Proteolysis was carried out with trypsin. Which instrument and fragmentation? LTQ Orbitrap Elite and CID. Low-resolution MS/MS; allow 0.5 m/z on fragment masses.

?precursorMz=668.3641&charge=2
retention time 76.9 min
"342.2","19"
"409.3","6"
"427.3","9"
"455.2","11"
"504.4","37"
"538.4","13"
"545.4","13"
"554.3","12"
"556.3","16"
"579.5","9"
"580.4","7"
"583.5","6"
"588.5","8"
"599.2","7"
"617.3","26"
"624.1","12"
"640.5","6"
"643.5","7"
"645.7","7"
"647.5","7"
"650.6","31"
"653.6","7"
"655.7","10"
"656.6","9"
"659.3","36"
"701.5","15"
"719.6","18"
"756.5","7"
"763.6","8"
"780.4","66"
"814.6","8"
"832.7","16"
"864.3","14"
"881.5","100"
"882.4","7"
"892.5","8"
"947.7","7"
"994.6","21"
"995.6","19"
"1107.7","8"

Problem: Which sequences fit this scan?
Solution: LDLLTYLDQNK (confidence 99%)

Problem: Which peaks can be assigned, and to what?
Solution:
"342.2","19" b3
"409.3","6" n/a
"427.3","9" a4
"455.2","11" b4
"504.4","37" y4
"538.4","13" b5-H2O
"545.4","13" y9-H2O 2+
"554.3","12" y9 2+
"556.3","16" b5
"579.5","9" n/a
"580.4","7" n/a
"583.5","6" n/a
"588.5","8" n/a
"599.2","7" y5-H2O
"617.3","26" y5
"624.1","12" n/a
"640.5","6" n/a
"643.5","7" n/a
"645.7","7" n/a
"647.5","7" n/a
"650.6","31" n/a
"653.6","7" n/a
"655.7","10" n/a
"656.6","9" n/a
"659.3","36" prec-H2O 2+
"701.5","15" b6-H2O
"719.6","18" b6
"756.5","7" n/a
"763.6","8" y6-NH3
"780.4","66" y6
"814.6","8" b7-H2O
"832.7","16" b7
"864.3","14" n/a
"881.5","100" y7
"882.4","7" y7 13C
"892.5","8" n/a
"947.7","7" b8
"994.6","21" y8
"995.6","19" n/a
"1107.7","8" y9

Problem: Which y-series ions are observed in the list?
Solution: y4, y5, y6, y7, y8 and y9.

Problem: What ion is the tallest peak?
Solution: That's y7 at m/z 881.5, in other words the last 7 residues (TYLDQNK), charge 1+.

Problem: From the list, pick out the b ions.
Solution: b3, b4, b5, b6, b7 and b8.

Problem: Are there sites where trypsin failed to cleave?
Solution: No missed cleavages.